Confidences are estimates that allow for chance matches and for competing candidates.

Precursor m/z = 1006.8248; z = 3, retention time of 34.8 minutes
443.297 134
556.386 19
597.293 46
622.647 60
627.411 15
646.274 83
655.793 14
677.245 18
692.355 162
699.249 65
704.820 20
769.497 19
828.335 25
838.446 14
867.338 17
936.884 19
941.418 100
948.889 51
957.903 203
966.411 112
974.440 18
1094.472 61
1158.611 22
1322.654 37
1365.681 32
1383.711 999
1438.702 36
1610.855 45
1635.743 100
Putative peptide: HAPS[Phospho]PEPAVQGTGVAGVPEESGDAAAIPAKK (probable, 90%)
Mods: phosphorylation on S4
Formula: C127H205N36O47P
Monoisotopic mass: 3017.4495 Da
Error: +1.0 ppm
Intensity explained: 75%
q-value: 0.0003
From protein: Uracil-DNA glycosylase (UNG, P13051)
Position in protein: 20-50
Taxon: Homo sapiens
Observed mass: 3017.453 Da
Peak identities:
1383.711 y14
692.355 y14(2+)
443.297 y4
966.411 b9
1635.743 b17
646.274 b13-H2O(2+)
699.249 b6
1094.472 b10
1610.855 y17
1438.702 b16-H3PO4
1365.681 y14-H2O
704.820 b14(2+)
769.497 y8
556.386 y5
867.338 b8
627.411 y6

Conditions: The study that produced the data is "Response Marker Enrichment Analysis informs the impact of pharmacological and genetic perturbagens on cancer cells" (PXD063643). The sample was prepared from Homo sapiens. The sample: strain: HL-60; material: acute myeloid leukaemia cell line cells; health: acute myeloid leukaemia; extract: phosphopeptide enrichment (TiO2). Protein digestion was performed with trypsin. The peptides were measured on Q Exactive.